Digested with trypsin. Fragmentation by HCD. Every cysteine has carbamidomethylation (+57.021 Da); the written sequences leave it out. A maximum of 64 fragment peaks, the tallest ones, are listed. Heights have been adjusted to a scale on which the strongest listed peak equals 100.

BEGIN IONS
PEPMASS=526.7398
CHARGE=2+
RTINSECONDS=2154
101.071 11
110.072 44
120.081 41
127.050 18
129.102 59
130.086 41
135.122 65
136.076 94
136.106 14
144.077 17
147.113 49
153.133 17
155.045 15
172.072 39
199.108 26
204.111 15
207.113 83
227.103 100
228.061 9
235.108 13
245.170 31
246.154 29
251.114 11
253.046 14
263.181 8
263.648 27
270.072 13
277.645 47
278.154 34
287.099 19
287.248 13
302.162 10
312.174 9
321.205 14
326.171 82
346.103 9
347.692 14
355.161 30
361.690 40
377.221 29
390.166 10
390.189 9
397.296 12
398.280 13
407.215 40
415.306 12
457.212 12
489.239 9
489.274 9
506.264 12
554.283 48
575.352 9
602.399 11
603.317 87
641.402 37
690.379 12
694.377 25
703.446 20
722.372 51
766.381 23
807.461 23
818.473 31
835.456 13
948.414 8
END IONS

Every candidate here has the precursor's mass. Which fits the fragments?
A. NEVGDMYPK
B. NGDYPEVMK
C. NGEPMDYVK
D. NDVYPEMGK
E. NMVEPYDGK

Option B, NGDYPEVMK. Number of matched b and y ions: 1 for A, 9 for B, 2 for C, 1 for D and 1 for E.

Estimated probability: 99%
Interpreted peaks: 136.076 imm. Y | 603.317 y5 | 326.171 int(PEV) | 129.102 y1-H2O | 147.113 y1 | 130.086 y1-NH3 | 172.072 b2 | 278.154 y2 | 377.221 y3 | 766.381 y6 | 287.099 b3 | 144.077 a2 | 155.045 b2-NH3 | 270.072 b3-NH3 | 506.264 y4 | 457.212 int(PEVM) | 390.166 int(YPE) | 302.162 y5++ | 489.239 y4-NH3